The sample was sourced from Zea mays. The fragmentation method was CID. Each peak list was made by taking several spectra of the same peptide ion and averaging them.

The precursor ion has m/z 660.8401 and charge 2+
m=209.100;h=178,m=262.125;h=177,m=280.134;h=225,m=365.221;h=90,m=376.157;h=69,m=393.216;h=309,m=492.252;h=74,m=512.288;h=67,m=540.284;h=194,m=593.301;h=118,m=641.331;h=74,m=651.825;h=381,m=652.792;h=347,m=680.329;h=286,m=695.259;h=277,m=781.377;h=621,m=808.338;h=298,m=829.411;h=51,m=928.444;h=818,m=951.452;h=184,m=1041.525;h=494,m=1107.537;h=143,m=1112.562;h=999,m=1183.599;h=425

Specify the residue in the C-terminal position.
That is arginine (R).

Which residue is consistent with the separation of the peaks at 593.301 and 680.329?
The difference is 87.028, which corresponds to serine (S), residue mass 87.032.

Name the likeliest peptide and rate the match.
- HAALFTSTVMSR - firm, 99%

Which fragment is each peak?
* 492.252 = y4
* 593.301 = y5
* 680.329 = y6
* 781.377 = y7
* 928.444 = y8
* 1041.525 = y9
* 1112.562 = y10
* 1183.599 = y11
* 209.100 = b2
* 280.134 = b3
* 393.216 = b4
* 540.284 = b5
* 641.331 = b6
* 829.411 = b8
* 376.157 = y3-NH3
* 262.125 = b3-H2O
* 365.221 = a4
* 512.288 = a5
* 651.825 = p-H2O 2+

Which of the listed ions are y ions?
y4, y5, y6, y7, y8, y9, y10 and y11.

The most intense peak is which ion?
m/z 1112.562 is assigned as y10, that is, the last 10 residues (ALFTSTVMSR), charge 1+.